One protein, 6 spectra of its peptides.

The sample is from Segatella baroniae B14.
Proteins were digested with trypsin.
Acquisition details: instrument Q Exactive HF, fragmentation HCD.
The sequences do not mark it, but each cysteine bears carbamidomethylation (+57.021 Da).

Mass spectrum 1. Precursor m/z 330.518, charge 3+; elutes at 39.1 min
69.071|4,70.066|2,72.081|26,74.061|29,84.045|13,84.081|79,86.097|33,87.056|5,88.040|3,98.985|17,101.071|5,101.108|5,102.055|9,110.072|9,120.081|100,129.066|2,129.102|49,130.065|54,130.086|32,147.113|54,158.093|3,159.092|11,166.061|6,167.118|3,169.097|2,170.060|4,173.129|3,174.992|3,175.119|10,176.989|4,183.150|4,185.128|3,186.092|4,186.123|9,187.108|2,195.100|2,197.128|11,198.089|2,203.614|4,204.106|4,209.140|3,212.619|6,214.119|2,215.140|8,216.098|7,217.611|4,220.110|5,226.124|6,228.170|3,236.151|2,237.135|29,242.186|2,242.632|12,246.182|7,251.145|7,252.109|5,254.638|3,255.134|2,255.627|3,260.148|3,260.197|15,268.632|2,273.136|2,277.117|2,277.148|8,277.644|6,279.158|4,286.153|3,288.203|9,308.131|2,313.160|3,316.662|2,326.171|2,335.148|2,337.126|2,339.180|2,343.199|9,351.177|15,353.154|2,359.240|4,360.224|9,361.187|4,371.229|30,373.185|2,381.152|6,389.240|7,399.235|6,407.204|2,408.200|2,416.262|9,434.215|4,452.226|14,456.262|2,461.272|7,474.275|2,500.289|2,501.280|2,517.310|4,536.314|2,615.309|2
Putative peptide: KVDWTNVK [confident, 99%]
Peak identities:
* 84.08 = immonium K-NH3
* 147.11 = y1
* 129.10 = y1-H2O
* 130.09 = y1-NH3
* 74.06 = y1++
* 72.08 = immonium V
* 159.09 = immonium W
* 360.22 = y3
* 343.20 = b3
* 246.18 = y2
* 461.27 = y4
* 87.06 = immonium N
* 101.11 = a1
* 228.17 = b2
* 88.04 = immonium D
* 326.17 = b3-NH3

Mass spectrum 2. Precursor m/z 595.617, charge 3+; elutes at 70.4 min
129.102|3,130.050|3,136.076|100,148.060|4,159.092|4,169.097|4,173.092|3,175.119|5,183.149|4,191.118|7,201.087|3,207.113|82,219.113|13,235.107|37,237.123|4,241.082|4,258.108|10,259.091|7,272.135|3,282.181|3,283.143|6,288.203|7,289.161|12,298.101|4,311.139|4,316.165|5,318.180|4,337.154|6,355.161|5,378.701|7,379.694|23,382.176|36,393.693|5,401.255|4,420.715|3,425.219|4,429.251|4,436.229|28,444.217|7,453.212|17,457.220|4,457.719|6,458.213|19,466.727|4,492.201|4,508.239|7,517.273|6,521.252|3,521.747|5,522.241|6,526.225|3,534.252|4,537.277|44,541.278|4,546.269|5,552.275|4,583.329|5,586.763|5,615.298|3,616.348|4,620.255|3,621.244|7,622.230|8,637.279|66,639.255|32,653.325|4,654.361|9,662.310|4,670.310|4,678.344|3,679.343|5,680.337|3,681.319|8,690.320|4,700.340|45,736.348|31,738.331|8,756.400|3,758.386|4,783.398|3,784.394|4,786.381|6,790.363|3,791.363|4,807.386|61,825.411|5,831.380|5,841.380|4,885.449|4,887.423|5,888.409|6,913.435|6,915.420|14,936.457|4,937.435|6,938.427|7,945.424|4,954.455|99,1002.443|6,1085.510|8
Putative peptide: IPAFPGAEGGGMYTFGGR [confident, 99%]
Peak identities:
* 136.08 = immonium Y
* 700.34 = y6
* 537.28 = y5
* 436.23 = y4
* 289.16 = y3
* 258.11 = int. GAE
* 654.36 = b7
* 1085.51 = b12
* 888.41 = y8
* 1002.44 = y10
* 355.16 = int. PGAE
* 831.38 = y7
* 316.17 = int. PAF
* 583.33 = b6
* 175.12 = y1
* 401.26 = a4
* 429.25 = b4
* 945.42 = y9
* 541.28 = int. PAFPGA
* 936.46 = b11-H2O
* 183.15 = a2
* 282.18 = b3
* 272.14 = y3-NH3
* 783.40 = b8

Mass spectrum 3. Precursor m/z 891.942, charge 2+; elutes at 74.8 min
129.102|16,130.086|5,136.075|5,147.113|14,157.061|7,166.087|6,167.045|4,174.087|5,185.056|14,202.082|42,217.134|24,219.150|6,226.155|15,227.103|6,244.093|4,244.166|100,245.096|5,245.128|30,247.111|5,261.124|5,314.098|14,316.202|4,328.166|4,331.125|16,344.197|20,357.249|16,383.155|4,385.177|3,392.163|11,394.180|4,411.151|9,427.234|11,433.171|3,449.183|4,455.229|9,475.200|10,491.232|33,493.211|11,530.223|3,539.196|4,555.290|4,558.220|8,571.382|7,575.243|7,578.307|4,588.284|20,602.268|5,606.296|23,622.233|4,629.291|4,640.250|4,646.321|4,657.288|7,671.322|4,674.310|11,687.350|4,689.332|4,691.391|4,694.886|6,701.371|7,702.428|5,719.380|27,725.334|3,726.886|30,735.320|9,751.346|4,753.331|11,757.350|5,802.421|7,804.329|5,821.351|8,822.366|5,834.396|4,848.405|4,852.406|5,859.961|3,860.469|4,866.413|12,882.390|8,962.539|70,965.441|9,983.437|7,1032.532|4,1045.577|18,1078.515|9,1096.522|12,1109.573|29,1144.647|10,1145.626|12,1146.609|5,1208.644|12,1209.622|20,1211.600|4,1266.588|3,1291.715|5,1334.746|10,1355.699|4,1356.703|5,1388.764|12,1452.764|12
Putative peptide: SNEPFVM[Oxidation]PYMTIIPK [confident, 99%]
Peak identities:
* 244.17 = y2
* 962.54 = y8
* 202.08 = b2
* 491.23 = int. PFVM[Oxidation]
* 726.89 = y12++
* 245.13 = int. PF
* 1109.57 = y9
* 719.38 = int. PYMTII
* 217.13 = int. PF-CO
* 606.30 = int. PYMTI
* 344.20 = int. PFV
* 588.28 = int. PFVM[Oxidation]P
* 1045.58 = y9-CH4SO
* 331.13 = b3
* 357.25 = y3
* 129.10 = y1-H2O
* 226.16 = y2-H2O
* 147.11 = y1
* 314.10 = b3-NH3
* 185.06 = b2-NH3
* 1452.76 = y12
* 1208.64 = y10
* 1388.76 = y12-CH4SO
* 493.21 = int. PYMT
* 392.16 = int. PYM
* 674.31 = b6
* 1144.65 = y10-CH4SO
* 411.15 = b4-NH3
* 558.22 = b5-NH3
* 821.35 = b7
* 575.24 = b5
* 657.29 = b6-NH3
* 571.38 = y5
* 227.10 = int. EP
* 694.89 = y12-CH4SO++
* 136.08 = immonium Y
* 247.11 = int. VM[Oxidation]
* 702.43 = y6
* 1356.70 = y11 isotope
* 261.12 = int. PY
* 757.35 = b7-CH4SO
* 804.33 = b7-NH3
* 245.10 = int. M[Oxidation]P
* 130.09 = y1-NH3
* 1291.72 = y11-CH4SO
* 174.09 = a2
* 1355.70 = y11
* 555.29 = y9++
* 751.35 = int. PFVM[Oxidation]PY
* 394.18 = int. FVM[Oxidation]
* 646.32 = a6
* 244.09 = int. NE
* 539.20 = int. M[Oxidation]PYM

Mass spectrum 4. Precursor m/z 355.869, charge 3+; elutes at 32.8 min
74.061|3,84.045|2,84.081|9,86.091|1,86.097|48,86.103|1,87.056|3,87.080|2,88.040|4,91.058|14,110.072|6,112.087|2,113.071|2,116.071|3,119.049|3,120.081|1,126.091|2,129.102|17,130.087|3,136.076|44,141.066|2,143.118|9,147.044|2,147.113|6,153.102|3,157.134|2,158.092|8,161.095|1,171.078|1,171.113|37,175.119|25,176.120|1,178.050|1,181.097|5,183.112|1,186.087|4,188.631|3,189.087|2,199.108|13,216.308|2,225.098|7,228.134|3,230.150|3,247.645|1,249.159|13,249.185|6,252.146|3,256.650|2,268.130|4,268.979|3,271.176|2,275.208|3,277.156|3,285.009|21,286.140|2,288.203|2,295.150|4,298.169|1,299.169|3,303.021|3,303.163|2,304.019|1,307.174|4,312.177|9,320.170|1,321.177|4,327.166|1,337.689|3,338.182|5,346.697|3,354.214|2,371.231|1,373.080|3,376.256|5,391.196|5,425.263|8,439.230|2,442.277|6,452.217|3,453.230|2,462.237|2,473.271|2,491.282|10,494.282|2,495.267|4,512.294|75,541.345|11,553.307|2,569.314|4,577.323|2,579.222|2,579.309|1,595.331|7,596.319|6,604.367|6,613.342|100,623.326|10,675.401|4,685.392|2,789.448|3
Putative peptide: YINAIDTKK [confident, 99%]
Peak identities:
* 86.10 = immonium L/I
* 136.08 = immonium Y
* 129.10 = y1-H2O
* 249.16 = a2
* 491.28 = y4
* 84.08 = immonium K-NH3
* 147.11 = y1
* 604.37 = y5
* 391.20 = b3
* 376.26 = y3
* 675.40 = y6
* 88.04 = immonium D
* 130.09 = y1-NH3
* 275.21 = y2
* 188.63 = y3++
* 87.06 = immonium N
* 277.16 = b2
* 299.17 = int. INA
* 74.06 = y1++
* 789.45 = y7
* 473.27 = y4-H2O
* 462.24 = b4

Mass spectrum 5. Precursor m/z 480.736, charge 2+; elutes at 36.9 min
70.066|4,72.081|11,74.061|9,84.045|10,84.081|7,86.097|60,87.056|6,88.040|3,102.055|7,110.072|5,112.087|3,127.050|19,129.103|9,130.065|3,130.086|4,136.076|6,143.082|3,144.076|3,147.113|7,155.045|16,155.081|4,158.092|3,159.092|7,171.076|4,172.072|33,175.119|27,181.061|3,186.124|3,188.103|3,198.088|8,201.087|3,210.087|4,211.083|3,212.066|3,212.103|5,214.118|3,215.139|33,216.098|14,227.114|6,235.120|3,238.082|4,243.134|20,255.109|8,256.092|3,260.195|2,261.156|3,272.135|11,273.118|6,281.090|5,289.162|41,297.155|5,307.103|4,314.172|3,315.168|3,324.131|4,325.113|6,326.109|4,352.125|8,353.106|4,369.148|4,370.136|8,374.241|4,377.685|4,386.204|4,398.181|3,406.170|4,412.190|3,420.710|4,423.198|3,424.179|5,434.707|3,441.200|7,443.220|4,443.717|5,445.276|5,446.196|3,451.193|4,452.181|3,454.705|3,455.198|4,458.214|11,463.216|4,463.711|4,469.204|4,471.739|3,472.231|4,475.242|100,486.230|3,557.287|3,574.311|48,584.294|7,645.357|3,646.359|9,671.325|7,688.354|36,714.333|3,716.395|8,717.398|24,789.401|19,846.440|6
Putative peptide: GNTNVWNR [confident, 99%]
Peak identities:
* 475.24 = y3
* 574.31 = y4
* 289.16 = y2
* 688.35 = y5
* 172.07 = b2
* 175.12 = y1
* 789.40 = y6
* 155.05 = b2-NH3
* 216.10 = int. NT
* 458.21 = y3-NH3
* 72.08 = immonium V
* 272.14 = y2-NH3
* 74.06 = immonium T
* 370.14 = b4-NH3
* 255.11 = b3-H2O
* 198.09 = int. NT-H2O
* 671.33 = y5-NH3
* 159.09 = immonium W
* 273.12 = b3
* 87.06 = immonium N
* 443.72 = y7-NH3++
* 297.16 = int. TNV-H2O
* 369.15 = b4-H2O
* 443.22 = y7-H2O++
* 469.20 = b5-NH3
* 186.12 = int. NV-CO
* 315.17 = int. TNV
* 112.09 = immonium R-NH3
* 158.09 = y1-NH3
* 486.23 = b5
* 188.10 = int. NT-CO
* 557.29 = y4-NH3
* 256.09 = b3-NH3
* 214.12 = int. NV
* 144.08 = a2
Probable second peptide in the scan: LEAAEANLK (2+, m/z 479.76): y1 147.11, b2 243.13, y2 260.20, b3 314.17, y3 374.24, y4 445.28, y6 645.36, y7 716.40

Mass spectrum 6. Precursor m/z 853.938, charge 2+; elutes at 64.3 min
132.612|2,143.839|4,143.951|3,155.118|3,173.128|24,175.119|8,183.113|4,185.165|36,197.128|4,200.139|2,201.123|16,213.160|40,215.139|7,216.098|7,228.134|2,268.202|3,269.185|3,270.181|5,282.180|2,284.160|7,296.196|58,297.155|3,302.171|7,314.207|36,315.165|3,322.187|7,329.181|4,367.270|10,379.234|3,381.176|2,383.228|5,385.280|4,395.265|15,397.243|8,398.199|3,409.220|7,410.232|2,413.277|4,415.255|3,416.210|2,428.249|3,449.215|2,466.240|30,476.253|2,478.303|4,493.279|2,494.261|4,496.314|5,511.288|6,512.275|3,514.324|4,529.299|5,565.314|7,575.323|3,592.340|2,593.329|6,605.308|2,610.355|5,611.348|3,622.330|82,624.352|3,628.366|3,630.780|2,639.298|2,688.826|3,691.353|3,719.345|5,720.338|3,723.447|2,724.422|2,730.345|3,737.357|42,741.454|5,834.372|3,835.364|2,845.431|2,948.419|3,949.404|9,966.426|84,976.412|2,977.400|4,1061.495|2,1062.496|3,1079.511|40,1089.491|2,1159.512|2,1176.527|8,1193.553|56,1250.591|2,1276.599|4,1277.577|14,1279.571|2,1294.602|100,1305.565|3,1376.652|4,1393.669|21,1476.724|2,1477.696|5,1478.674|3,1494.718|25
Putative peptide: VLTVTNLNDDGVGSFR [confident, 99%]
Peak identities:
* 1294.60 = y12
* 966.43 = y9
* 622.33 = y6
* 296.20 = b3-H2O
* 1193.55 = y11
* 737.36 = y7
* 1079.51 = y10
* 213.16 = b2
* 185.17 = a2
* 314.21 = b3
* 466.24 = y4
* 1494.72 = y14
* 173.13 = int. TV-CO
* 1393.67 = y13
* 201.12 = int. TV
* 395.27 = b4-H2O
* 1277.58 = y12-NH3
* 949.40 = y9-NH3
* 175.12 = y1
* 1176.53 = y11-NH3
* 284.16 = int. TVT-H2O
* 216.10 = int. TN
* 215.14 = int. LT
* 409.22 = y3
* 565.31 = y5
* 302.17 = int. TVT
* 322.19 = y2
* 1477.70 = y14-NH3
* 741.45 = b7
* 496.31 = b5-H2O
* 610.36 = b6-H2O
* 719.35 = y7-H2O
* 1276.60 = y12-H2O
* 1376.65 = y13-NH3
* 329.18 = int. TNL
* 197.13 = int. LT-H2O
* 514.32 = b5
* 183.11 = int. TV-H2O
* 413.28 = b4
* 385.28 = a4
* 428.25 = int. VTNL
* 315.17 = int. VTN
* 415.26 = int. LTVT
* 297.16 = int. VTN-H2O
* 948.42 = y9-H2O
* 628.37 = b6
* 688.83 = y13-NH3++
* 834.37 = y8-H2O
* 228.13 = int. NL
* 845.43 = parent-NH3++
* 835.36 = y8-NH3
* 200.14 = int. NL-CO
* 416.21 = int. TVTN
* 605.31 = y6-NH3
* 1061.50 = y10-H2O
* 724.42 = b7-NH3
* 449.22 = y4-NH3

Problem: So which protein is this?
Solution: Uncharacterized protein (PBR_1730, D8DW09).

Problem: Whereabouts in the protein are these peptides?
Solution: IPAFPGAEGGGMYTFGGR (81-98), VLTVTNLNDDGVGSFR (102-117), GNTNVWNR (185-192), SNEPFVMPYMTIIPK (399-413), YINAIDTKK (550-558), KVDWTNVK (559-566).

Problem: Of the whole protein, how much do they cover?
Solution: 74 of the 579 residues, or 13%.